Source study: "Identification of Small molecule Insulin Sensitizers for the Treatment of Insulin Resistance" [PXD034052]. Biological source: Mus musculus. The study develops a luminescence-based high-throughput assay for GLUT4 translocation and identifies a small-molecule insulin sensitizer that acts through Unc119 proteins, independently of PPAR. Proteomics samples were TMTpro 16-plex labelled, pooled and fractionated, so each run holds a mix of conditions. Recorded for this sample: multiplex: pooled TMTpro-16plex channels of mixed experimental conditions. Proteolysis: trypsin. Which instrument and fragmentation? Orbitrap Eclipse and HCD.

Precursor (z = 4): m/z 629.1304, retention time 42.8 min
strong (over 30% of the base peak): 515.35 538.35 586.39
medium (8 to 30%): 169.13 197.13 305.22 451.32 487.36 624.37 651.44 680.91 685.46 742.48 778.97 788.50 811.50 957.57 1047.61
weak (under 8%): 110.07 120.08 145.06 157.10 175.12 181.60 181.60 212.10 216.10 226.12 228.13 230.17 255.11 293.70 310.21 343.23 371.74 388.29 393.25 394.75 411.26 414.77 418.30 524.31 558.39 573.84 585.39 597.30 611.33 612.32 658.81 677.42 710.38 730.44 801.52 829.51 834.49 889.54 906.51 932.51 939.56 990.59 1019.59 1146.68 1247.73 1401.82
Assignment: [TMTpro]-PIAVGSQPVLTVGTTHISK[TMTpro] (prob. 0.99)
Chemical formula: C101[13C]14H195N25[15N]4O32; Mass error: +2.0 ppm; Intensity explained: 84%; Bonds covered: 17 of 18; Source protein: Endoplasmic reticulum lectin 1 (Erlec1, Q8VEH8); Precursor neutral mass: 2512.492 Da
Fragment assignments:
b3: 586.39
y2: 538.35
b2: 515.35
b4: 685.46
y3: 651.44
y12++: 778.97
y7: 1047.61
int(PV-CO): 169.13
int(PV): 197.13
b5: 742.48
y1: 451.32
y10++: 680.91
y4: 788.50
y9++: 624.37
tag ion: 305.22
b6-H2O: 811.50
b7: 957.57
a2: 487.36
y7++: 524.31
b6: 829.51
y8++: 573.84
a3: 558.39
y5: 889.54
y11++: 730.44
y4++: 394.75
immonium H: 110.07
int(PVL): 310.21
y8: 1146.68
int(PVLT): 411.26
y6: 990.59
int(GS): 145.06
int(SQ): 216.10
y9: 1247.73
b7-H2O: 939.56
int(QP): 226.12
y13-NH3++: 834.49
int(AVG): 228.13
int(VG): 157.10
a6: 801.52